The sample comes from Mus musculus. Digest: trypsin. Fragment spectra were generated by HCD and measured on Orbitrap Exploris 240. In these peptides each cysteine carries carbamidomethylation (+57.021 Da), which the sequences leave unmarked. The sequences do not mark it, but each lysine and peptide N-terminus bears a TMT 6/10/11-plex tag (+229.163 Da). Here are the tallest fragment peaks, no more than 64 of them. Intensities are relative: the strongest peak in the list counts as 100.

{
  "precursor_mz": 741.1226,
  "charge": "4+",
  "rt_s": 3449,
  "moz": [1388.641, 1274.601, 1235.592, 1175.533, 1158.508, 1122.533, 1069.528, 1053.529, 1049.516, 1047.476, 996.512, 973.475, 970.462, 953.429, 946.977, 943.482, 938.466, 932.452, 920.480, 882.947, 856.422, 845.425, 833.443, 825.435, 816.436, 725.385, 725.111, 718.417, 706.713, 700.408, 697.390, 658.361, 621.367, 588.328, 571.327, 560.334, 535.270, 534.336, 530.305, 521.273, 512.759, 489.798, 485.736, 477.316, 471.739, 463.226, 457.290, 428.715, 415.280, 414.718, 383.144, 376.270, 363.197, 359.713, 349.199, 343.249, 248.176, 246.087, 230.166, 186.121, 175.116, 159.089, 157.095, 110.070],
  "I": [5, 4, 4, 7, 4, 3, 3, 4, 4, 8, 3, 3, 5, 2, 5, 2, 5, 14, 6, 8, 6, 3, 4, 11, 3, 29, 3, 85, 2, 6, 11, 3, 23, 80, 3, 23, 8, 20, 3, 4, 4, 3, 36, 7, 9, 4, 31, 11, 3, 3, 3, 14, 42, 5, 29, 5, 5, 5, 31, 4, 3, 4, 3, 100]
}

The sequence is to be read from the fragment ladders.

The precursor is at m/z 741.1226, its charge is 4+, and its neutral mass is 2960.461 Da.

y ions in order from the C-terminus, measured from water plus a proton (19.018):
y1 376.270: +357.252 = K(+229.16)
y2 477.316: +101.046 = T
y3 534.336: +57.020 = G
y4 621.367: +87.031 = S
y5 718.417: +97.050 = P
y6 833.443: +115.026 = D
y7 920.480: +87.037 = S
y8 1049.516: +129.036 = E
y9 1235.592: +186.076 = W
Whole peptide (MH+) minus the last y ion: 1725.88 = an open gap

Starting from a proton (1.007), the b series reads from the N-terminus:
b1 343.249: +342.242 = L/I with the terminal +229.16
b2 457.290: +114.041 = N
b3 588.328: +131.038 = M
b4 725.385: +137.057 = H
b5 856.422: +131.037 = M
b6 970.462: +114.040 = N
b7 1069.528: +99.066 = V

The complement of y 1235.592 lies 657.36 from b 1069.528: an open gap

Combined: LNMHMNV[657.36]WESDPSGTK. These steps give only the mass of each gap. Read L as L or I.

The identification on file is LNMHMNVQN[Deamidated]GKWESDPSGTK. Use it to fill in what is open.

657.36: QN[Deamidated]GK[TMT6plex], 657.365 by calculation
Its calculated mass is 2960.509 Da, and the precursor gives 2960.461.

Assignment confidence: confident
Matched peaks:
  376.270 y1
  477.316 y2
  534.336 y3
  621.367 y4
  718.417 y5
  359.713 y5++
  833.443 y6
  920.480 y7
  1049.516 y8
  1235.592 y9
  825.435 y11++
  882.947 y12++
  946.977 y13++
  996.512 y14++
  1053.529 y15++
  343.249 b1
  457.290 b2
  588.328 b3
  725.385 b4
  363.197 b4++
  856.422 b5
  428.715 b5++
  970.462 b6
  485.736 b6++
  1069.528 b7
  535.270 b7++
  1122.533 b15++
  700.408 y5-H2O
  816.436 y11-H2O++
  938.466 y13-NH3++
  560.334 a3
  697.390 a4
  246.087 NM internal
  383.144 NMH internal
  415.280 GK internal
  530.305 N[Deamidated]GK internal
  658.361 QN[Deamidated]GK internal
  110.070 imm(H)
  159.089 imm(W)
  230.166 tag ion